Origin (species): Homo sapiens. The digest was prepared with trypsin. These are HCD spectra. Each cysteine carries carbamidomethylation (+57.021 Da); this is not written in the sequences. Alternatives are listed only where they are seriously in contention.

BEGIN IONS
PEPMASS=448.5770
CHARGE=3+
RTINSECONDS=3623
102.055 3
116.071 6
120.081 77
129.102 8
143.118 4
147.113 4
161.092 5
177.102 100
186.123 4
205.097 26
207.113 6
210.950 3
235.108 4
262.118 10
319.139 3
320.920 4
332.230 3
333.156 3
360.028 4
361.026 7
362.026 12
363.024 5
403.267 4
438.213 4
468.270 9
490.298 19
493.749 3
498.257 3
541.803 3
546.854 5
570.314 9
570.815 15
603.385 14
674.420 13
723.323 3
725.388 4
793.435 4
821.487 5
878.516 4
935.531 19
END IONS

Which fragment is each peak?
y1 (147.113); y3 (332.230); y4 (403.267); y5 (490.298); y6 (603.385); y7 (674.420); y8 (821.487); y9 (878.516); y10 (935.531); y10++ (468.270); y11++ (541.803); y12++ (570.314); b2 (205.097); b3 (262.118); y1-H2O (129.102); b8-H2O (723.323); a2 (177.102); internal GK (186.123); internal GFGG (319.139); internal GGFA (333.156); imm. F (120.081)

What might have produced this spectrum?
GFGFGGFAISAGKK
Confidence: high

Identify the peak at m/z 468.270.
The peak at m/z 468.270 is assigned to y10++, which represents the last 10 residues (GGFAISAGKK), charge 2+.

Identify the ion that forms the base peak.
The signal at m/z 177.102 corresponds to a2, namely the first 2 residues (GF), charge 1+, minus CO.

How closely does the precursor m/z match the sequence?
Calculated m/z: 448.5751; error: +4.3 ppm.